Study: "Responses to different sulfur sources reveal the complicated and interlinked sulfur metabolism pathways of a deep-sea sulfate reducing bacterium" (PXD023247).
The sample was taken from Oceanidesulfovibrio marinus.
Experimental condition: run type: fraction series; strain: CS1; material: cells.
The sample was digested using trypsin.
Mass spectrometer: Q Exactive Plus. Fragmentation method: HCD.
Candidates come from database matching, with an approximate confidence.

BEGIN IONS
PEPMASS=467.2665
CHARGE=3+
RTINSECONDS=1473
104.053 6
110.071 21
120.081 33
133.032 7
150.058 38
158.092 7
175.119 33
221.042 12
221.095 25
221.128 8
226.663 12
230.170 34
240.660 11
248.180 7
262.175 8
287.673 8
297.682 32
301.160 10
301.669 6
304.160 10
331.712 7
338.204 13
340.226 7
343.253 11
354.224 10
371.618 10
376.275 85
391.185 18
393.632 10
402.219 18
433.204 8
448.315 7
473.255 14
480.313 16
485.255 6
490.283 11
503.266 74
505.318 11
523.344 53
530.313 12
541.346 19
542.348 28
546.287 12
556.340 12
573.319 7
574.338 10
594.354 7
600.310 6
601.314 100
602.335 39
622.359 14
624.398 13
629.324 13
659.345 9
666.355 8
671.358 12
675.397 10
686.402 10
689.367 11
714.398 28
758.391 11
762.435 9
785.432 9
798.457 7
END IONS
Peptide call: [TMT6plex]-GDTVSSTFK[TMT6plex] [near certain, 99%]
Formula: C56[13C]8H104N12[15N]2O20; Monoisotopic mass: 1398.7760 Da; Error: +1.2 ppm; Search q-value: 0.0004; Protein match: Elongation factor P (efp, A0A6P1ZJR4); Position in protein: 142-150; Precursor neutral mass: 1398.778 Da
Peak labels: y1 at 376.275 | b3 at 503.266 | y2 at 523.344 | b4 at 602.335 | tag ion at 230.170 | imm F at 120.081 | b2 at 402.219 | b5-H2O at 671.358 | b5 at 689.367 | b6-H2O at 758.391 | a4 at 574.338 | y2^2 at 262.175 | y5 at 798.457 | b3-H2O at 485.255